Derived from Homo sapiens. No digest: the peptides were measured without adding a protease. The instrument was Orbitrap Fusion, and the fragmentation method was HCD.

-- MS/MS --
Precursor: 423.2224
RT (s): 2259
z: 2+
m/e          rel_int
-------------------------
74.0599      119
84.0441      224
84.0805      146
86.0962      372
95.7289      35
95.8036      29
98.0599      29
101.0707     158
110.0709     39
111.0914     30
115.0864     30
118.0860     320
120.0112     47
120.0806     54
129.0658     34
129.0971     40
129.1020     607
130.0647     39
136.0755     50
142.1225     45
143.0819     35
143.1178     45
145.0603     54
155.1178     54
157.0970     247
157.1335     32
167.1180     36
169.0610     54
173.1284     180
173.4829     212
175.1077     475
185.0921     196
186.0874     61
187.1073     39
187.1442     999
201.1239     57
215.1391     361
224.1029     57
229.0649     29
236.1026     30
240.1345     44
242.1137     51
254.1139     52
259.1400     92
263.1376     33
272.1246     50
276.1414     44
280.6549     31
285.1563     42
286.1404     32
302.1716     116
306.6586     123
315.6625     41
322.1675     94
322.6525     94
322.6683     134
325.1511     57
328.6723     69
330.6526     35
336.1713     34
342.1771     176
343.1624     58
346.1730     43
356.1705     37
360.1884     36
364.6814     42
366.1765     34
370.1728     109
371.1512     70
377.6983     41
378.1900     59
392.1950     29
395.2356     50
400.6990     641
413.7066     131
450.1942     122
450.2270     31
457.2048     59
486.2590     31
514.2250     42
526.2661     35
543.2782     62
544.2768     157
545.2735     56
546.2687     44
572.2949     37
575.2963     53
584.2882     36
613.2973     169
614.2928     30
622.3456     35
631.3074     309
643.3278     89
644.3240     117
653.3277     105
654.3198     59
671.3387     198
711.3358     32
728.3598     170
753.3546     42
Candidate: TISPSGQGV - 0.99
Mass error: +1.4 ppm
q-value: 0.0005
Neutral mass: 844.430 Da
Order taken from the database: T1-I2, P4-S5
Ion assignments:
a1 74.0599
imm. Q-NH3 84.0441
imm. L/I 86.0962
imm. Q 101.0707
y1 118.0860
y2-H2O 157.0970
y2 175.1077
a2 187.1442
b2 215.1391
internal PSG-H2O 224.1029
internal PSG 242.1137
internal SPS-H2O 254.1139
internal SPS 272.1246
y3-H2O 285.1563
y3-NH3 286.1404
b3 302.1716
y4-H2O 342.1771
y4-NH3 343.1624
y4 360.1884
internal PSGQ 370.1728
b5 486.2590
y6-H2O 526.2661
b6 543.2782
y6 544.2768
y7-H2O 613.2973
y7 631.3074
b7-H2O 653.3277
b7-NH3 654.3198
b7 671.3387
b8-NH3 711.3358
b8 728.3598